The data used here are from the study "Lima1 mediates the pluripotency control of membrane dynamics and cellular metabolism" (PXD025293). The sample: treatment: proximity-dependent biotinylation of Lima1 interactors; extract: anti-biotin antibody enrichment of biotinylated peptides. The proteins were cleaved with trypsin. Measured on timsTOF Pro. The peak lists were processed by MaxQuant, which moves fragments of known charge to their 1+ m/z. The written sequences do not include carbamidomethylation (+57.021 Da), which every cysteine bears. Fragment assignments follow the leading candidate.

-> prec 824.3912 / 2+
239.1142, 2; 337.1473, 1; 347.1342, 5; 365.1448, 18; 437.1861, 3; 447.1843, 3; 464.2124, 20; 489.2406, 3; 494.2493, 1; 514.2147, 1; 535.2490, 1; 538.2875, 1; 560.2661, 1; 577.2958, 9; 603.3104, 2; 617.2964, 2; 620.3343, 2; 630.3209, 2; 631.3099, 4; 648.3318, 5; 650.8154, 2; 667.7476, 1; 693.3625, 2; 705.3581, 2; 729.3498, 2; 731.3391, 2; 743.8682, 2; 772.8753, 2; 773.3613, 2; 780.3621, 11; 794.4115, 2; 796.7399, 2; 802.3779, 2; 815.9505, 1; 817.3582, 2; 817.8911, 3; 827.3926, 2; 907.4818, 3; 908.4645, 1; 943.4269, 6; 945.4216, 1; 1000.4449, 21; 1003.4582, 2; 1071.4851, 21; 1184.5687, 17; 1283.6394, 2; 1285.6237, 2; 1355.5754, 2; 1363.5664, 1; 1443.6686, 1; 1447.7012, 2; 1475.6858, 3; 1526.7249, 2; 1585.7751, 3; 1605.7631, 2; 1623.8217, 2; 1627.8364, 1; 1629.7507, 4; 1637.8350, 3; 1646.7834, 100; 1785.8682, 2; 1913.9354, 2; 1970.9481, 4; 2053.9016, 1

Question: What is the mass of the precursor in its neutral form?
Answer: It is 1646.768 Da, since (m/z − 1.00728) × 2 gives that value.

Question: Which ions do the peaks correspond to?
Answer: {"489.2406": "y4", "617.2964": "y5 +Q", "780.3621": "y6 +Y", "943.4269": "y7 +Y", "1000.4449": "y8 +G", "1071.4851": "y9 +A", "1184.5687": "y10 +I", "1283.6394": "y11 +V", "365.1448": "b3 +NSY", "464.2124": "b4 +V", "577.2958": "b5 +I", "648.3318": "b6 +A", "705.3581": "b7 +G", "347.1342": "b3-H2O", "447.1843": "b4-NH3", "560.2661": "b5-NH3", "630.3209": "b6-H2O", "631.3099": "b6-NH3", "337.1473": "a3", "620.3343": "a6"}

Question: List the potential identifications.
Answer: NSYVIAGYYQANER
Probability correct: 99%

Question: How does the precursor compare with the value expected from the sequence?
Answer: The deviation from the calculated m/z of 824.3917 is -0.6 ppm.